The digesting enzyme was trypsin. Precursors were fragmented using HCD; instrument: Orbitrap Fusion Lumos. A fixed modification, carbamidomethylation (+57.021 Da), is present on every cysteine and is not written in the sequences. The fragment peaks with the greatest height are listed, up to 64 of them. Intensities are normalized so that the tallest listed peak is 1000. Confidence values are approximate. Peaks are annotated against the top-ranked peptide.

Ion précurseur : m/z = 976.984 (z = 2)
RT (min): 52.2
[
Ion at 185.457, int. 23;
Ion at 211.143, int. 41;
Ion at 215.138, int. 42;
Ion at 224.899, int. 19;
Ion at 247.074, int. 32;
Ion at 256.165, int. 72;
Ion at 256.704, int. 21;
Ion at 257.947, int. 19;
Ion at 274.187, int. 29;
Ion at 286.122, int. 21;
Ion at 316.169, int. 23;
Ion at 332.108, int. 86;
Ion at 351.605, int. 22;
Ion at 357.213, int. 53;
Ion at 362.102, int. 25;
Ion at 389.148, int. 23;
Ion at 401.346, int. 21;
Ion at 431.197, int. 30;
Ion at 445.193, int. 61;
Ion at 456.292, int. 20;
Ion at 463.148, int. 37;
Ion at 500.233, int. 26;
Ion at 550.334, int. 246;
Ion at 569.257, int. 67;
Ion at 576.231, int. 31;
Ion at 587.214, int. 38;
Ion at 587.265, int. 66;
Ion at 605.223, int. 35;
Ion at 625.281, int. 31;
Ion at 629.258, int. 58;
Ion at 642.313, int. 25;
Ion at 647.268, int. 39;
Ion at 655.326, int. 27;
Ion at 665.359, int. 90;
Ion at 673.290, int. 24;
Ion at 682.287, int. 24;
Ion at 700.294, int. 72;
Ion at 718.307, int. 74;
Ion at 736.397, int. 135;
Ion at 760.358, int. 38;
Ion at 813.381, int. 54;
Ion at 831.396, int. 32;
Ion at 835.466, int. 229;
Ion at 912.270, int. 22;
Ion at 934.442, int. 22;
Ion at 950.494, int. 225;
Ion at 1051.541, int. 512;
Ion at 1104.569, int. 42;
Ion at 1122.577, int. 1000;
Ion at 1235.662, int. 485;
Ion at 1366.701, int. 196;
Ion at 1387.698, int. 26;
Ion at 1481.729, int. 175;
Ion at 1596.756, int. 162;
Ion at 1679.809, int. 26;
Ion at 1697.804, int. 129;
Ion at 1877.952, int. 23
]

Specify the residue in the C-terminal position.
R (arginine).

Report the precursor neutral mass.
Result 1951.953 Da; calc: (m/z − 1.00728) × 2.

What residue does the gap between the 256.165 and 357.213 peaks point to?
With a residue mass of 101.048, threonine (T) matches the gap of 101.048.

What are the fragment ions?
{"1122.577": "y(10)", "1051.541": "y(9)", "1235.662": "y(11)", "550.334": "y(4)", "835.466": "y(7)", "950.494": "y(8)", "1366.701": "y(12)", "1481.729": "y(13)", "1596.756": "y(14)", "736.397": "y(6)", "1697.804": "y(15)", "665.359": "y(5)", "332.108": "int(TDD)", "718.307": "b(7)", "256.165": "b(3)", "700.294": "b(7)-H2O", "569.257": "b(6)-H2O", "587.265": "b(6)", "445.193": "int(LTDD)", "813.381": "b(8)-H2O", "357.213": "b(4)", "215.138": "int(LT)", "1104.569": "y(10)-H2O", "463.148": "int(TDDM)", "247.074": "int(DM)", "831.396": "b(8)", "431.197": "int(DMLA)", "274.187": "y(2)", "362.102": "int(DDM)", "316.169": "int(MLA)"}

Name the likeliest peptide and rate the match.
1. AALTDDMLATDVADYLVR - very high

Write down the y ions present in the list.
y2, y4, y5, y6, y7, y8, y9, y10, y11, y12, y13, y14 and y15.

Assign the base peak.
Peak m/z 1122.577 -> y(10): the last 10 residues (ATDVADYLVR), charge 1+.

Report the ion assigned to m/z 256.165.
m/z 256.165, ion b(3), the first 3 residues (AAL), charge 1+.